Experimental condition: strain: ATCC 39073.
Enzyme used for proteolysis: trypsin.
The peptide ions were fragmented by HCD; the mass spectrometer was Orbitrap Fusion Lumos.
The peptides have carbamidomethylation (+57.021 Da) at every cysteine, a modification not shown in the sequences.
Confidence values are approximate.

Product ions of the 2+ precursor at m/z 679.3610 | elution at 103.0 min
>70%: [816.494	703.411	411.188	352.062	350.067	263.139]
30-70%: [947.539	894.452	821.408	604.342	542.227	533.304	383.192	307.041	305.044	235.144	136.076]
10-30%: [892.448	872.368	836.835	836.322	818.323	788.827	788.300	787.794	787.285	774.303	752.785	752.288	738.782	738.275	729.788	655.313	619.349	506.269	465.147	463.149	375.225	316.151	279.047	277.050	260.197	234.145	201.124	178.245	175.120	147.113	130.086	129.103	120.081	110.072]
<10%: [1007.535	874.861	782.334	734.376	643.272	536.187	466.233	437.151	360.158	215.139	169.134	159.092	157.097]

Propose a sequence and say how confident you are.
[Gln->pyro-Glu]-QADLMIVAGTVTR
Match probability: 99%
Next best: none

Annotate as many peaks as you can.
y1 = 175.120, int DLM = 360.158, a4 = 383.192, b4 = 411.188, y5 = 533.304, b5 = 542.227, y6 = 604.342, b6 = 655.313, y7 = 703.411, y8 = 816.494, y9 = 947.539

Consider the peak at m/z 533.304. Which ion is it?
m/z 533.304 represents y5, namely the last 5 residues (GTVTR), charge 1+.

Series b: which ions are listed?
b4, b5 and b6.

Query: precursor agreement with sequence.
The error is +0.2 ppm, given a calculated m/z of 679.3608.

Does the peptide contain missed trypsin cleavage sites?
None were missed.